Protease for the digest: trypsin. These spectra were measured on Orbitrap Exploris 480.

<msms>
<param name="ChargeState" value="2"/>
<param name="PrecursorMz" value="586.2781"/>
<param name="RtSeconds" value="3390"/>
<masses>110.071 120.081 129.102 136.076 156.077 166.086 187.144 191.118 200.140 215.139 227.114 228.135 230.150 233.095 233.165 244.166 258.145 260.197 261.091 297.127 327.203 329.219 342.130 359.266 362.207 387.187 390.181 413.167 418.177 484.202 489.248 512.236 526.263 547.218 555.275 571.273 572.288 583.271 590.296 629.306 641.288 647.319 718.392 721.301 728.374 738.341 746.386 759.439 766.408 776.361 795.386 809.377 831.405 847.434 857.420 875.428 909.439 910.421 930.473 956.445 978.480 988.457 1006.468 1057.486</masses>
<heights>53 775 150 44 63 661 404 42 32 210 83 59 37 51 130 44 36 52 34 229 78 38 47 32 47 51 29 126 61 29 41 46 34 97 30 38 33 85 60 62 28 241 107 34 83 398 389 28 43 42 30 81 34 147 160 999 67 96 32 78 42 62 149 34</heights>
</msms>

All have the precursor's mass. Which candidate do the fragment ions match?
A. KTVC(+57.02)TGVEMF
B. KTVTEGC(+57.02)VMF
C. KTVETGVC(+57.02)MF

A, KTVC(+57.02)TGVEMF.

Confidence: 99%
Fragment ions:
b(8): 875.428
immonium F: 120.081
y(1): 166.086
b(7): 746.386
b(6): 647.319
y(2): 297.127
b(8)-18: 857.420
b(9): 1006.468
a(8): 847.434
a(7): 718.392
b(7)-18: 728.374
b(9)-18: 988.457
b(6)-18: 629.306
internal-VC(+57.02)TG: 418.177
b(5): 590.296
internal-TGVE: 387.187
internal-EM-28: 233.095
a(9): 978.480
b(4): 489.248
b(3): 329.219
b(2): 230.150
internal-TGV: 258.145
internal-EM: 261.091
b(5)-18: 572.288